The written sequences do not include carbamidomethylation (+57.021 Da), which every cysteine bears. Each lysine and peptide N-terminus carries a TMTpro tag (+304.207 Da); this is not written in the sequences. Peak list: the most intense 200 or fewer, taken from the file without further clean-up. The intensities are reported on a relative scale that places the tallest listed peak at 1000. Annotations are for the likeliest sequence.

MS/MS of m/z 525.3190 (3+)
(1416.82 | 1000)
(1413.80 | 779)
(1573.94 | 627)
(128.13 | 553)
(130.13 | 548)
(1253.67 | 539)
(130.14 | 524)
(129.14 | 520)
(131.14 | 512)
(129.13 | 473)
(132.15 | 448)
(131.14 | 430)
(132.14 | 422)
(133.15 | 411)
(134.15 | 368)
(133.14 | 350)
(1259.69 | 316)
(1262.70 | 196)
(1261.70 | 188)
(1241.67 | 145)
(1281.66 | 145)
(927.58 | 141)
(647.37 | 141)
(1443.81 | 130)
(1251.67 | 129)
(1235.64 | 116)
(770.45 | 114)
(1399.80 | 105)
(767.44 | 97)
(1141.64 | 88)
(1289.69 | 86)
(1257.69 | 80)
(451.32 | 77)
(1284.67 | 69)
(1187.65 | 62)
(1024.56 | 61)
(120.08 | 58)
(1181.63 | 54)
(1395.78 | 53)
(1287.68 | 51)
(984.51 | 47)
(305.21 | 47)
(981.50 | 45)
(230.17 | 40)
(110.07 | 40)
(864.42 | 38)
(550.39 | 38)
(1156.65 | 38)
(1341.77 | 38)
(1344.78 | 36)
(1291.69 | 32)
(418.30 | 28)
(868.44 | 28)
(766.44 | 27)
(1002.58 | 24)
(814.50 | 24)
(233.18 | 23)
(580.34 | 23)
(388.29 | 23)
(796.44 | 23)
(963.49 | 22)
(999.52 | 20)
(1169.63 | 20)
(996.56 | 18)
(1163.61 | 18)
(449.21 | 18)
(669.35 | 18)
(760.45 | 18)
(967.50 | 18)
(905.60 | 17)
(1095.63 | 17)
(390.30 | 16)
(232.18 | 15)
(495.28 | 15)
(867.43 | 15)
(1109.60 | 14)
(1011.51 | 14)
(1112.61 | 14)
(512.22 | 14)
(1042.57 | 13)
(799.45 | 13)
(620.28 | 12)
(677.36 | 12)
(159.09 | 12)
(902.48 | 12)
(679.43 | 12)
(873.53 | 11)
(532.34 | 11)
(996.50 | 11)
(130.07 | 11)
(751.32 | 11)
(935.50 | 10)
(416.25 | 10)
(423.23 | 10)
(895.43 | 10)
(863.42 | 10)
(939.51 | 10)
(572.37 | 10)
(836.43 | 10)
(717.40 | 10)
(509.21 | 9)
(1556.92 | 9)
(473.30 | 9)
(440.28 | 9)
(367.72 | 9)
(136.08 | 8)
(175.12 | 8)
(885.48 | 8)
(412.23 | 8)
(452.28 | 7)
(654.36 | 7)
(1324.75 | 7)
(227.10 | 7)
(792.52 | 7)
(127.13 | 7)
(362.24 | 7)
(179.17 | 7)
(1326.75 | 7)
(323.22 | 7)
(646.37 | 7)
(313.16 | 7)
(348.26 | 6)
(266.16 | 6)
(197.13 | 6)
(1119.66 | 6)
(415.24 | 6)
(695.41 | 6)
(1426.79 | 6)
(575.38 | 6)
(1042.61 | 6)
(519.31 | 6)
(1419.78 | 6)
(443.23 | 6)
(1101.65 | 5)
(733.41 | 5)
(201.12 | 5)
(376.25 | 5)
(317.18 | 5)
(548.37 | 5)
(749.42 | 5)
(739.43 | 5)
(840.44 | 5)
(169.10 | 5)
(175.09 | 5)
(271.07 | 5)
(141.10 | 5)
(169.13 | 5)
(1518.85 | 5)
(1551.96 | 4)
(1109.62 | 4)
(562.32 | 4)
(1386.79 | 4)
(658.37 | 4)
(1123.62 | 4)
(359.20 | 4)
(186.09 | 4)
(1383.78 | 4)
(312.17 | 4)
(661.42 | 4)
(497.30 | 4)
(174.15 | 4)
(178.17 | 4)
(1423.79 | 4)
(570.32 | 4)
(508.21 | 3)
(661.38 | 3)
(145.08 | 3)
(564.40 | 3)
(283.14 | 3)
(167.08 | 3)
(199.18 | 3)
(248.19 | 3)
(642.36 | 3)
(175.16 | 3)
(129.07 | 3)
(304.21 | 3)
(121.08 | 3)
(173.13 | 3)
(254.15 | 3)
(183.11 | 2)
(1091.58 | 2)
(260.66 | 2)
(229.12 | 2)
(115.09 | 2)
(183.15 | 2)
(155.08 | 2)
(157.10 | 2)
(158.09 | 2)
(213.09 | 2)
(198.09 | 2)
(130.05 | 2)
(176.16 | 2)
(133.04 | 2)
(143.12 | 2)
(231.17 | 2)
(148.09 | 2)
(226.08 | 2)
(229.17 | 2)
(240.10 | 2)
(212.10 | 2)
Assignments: 451.32 (y1), 550.39 (y2), 814.50 (y4), 927.58 (y5), 1042.61 (y6), 1156.65 (y7), 418.30 (b1), 532.34 (b2), 647.37 (b3), 760.45 (b4), 873.53 (b5), 1024.56 (b6), 1123.62 (b7), 570.32 (y7-NH3(2+)), 390.30 (a1), 996.56 (a6), 1095.63 (a7), 519.31 (parent-H2O(3+)), 1573.94 (parent), 305.21 (whole tag), 127.13 (reporter ion), 128.13 (reporter ion), 129.13 (reporter ion), 129.14 (reporter ion), 130.13 (reporter ion), 130.14 (reporter ion), 131.14 (reporter ion), 131.14 (reporter ion), 132.14 (reporter ion), 132.15 (reporter ion), 133.14 (reporter ion), 133.15 (reporter ion), 134.15 (reporter ion)
Top candidate: INDIIEVK, carrying a sodium ion in place of a proton (+21.982 Da) at an undetermined site (40%)
Measured neutral mass: 1572.935 Da

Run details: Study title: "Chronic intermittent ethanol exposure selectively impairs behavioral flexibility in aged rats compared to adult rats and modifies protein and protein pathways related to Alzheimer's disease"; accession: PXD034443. The sample originates from Rattus norvegicus. The sample: material: hippocampus; time: aged (70 weeks old at start); tmt mix: ethanol gavage and water gavage rats; fraction: 17. Protease for the digest: trypsin. Instrument = Q Exactive HF.